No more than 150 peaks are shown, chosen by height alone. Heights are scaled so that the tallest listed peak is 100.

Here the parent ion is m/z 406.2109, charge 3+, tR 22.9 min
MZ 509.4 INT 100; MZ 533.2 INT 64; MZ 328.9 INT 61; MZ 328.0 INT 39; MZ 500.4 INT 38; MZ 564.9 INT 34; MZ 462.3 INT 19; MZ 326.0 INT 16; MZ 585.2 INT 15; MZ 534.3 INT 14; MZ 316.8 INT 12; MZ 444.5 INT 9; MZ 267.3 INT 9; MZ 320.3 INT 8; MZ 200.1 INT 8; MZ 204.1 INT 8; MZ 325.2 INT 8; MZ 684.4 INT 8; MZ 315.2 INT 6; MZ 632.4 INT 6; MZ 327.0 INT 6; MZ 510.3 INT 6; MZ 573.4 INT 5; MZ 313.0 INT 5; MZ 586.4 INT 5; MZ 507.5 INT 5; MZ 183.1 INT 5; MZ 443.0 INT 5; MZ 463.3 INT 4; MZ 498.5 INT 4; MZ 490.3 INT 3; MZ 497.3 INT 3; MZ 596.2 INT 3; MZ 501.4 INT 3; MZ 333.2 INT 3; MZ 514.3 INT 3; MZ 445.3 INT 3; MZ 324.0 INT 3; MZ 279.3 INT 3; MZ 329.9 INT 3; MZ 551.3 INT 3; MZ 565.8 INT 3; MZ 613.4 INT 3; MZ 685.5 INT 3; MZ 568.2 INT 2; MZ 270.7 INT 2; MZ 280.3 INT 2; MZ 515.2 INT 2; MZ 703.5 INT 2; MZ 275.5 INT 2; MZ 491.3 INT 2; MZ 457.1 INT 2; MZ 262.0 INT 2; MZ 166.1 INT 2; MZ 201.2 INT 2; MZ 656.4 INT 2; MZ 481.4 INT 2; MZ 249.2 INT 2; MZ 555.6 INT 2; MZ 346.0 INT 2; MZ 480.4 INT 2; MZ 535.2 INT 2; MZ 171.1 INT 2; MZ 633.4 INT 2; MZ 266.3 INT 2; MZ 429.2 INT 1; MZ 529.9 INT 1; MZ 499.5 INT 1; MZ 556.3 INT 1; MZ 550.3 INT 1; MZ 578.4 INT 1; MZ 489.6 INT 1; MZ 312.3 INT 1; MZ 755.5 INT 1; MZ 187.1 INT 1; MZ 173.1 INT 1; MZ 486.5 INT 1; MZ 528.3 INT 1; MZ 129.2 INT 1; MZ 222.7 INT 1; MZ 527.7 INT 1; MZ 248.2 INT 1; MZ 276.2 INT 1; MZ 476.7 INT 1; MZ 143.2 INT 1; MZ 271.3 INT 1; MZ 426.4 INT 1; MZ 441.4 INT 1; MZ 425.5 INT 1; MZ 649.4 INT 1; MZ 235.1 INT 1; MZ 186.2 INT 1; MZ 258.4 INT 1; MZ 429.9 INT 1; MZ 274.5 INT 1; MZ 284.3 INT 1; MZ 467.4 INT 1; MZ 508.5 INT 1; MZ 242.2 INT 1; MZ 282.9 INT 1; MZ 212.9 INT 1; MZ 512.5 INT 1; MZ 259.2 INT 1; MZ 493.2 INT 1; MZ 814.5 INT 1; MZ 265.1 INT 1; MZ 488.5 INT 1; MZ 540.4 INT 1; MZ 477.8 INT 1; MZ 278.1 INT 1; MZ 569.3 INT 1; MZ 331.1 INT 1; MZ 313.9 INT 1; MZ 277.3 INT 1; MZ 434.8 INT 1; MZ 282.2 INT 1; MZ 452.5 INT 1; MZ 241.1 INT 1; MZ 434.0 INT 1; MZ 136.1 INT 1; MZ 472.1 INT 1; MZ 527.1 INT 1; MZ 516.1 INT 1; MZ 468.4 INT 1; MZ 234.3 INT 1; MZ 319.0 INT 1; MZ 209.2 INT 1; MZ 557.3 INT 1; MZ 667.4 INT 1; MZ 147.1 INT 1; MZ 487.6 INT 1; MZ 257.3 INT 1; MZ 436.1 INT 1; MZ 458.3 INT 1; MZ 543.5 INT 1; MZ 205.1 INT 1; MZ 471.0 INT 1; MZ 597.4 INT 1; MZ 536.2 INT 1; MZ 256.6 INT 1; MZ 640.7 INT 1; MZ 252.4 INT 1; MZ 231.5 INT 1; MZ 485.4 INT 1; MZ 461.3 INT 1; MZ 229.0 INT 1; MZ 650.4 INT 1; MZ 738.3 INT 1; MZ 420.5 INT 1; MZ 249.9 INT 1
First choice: AQEK[Carbamidomethyl]AVAEEGK
Match confidence: 0.85
Modifications: carbamidomethylation on K4
Share of listed intensity explained: 61%
Bonds covered: 9 of 10
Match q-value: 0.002
Measured neutral mass: 1215.611 Da
Annotation:
m/z 183.1: b2-NH3
m/z 200.1: b2
m/z 204.1: y2
m/z 267.3: y5^2
m/z 315.2: y3-H2O
m/z 316.8: y6^2
m/z 328.9: b3
m/z 333.2: y3
m/z 443.0: b8^2
m/z 444.5: y8^2
m/z 462.3: y4
m/z 463.3: y4 isotope
m/z 497.3: b4-NH3
m/z 500.4: y9-H2O^2
m/z 507.5: b9^2
m/z 509.4: y9^2
m/z 514.3: b4
m/z 533.2: y5
m/z 534.3: y5 isotope
m/z 573.4: y10^2
m/z 585.2: b5
m/z 586.4: b5 isotope
m/z 632.4: y6
m/z 633.4: y6 isotope
m/z 684.4: b6
m/z 685.5: b6 isotope
m/z 703.5: y7

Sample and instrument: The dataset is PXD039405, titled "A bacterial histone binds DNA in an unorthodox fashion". Sample conditions: organism: Bdellovibrio bacteriovorus; material: cells; extract: sucrose gradient top fraction (soluble cytosolic proteins); method: LTQ Orbitrap Velos, CID, 120 min stepped gradient. Proteolysis: trypsin. Fragmentation by CID. Low-resolution MS/MS; allow 0.5 m/z on fragment masses.